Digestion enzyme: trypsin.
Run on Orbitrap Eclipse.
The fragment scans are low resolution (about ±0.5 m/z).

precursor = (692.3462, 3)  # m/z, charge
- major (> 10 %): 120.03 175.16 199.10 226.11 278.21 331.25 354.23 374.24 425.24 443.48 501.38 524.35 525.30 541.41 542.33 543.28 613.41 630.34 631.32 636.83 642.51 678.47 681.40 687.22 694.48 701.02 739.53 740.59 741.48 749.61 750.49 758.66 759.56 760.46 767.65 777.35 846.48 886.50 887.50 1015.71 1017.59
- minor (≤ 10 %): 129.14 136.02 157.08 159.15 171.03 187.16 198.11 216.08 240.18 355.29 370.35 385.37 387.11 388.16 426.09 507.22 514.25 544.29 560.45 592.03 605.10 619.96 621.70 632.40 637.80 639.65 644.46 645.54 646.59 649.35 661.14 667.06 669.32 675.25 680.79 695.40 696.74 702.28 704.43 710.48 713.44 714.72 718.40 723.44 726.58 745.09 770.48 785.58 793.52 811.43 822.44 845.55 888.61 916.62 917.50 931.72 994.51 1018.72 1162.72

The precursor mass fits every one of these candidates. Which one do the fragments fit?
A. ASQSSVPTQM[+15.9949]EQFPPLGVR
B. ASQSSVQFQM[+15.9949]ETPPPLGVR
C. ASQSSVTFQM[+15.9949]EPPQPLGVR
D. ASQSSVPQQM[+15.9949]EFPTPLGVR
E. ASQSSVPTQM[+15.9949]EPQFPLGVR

ASQSSVPQQM[+15.9949]EFPTPLGVR, labeled D.

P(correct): 99%
Fragment annotation: 120.03 (immonium F); 159.15 (b2); 175.16 (y1); 331.25 (y3); 370.35 (y7²⁺); 374.24 (b4); 524.35 (y5-NH3); 541.41 (y5); 542.33 (b6-H2O); 560.45 (b6); 642.51 (y6); 739.53 (y7); 740.59 (y7 M+1); 758.66 (y13²⁺); 785.58 (b8); 886.50 (y8); 887.50 (y8 M+1); 1015.71 (y9); 1162.72 (y10)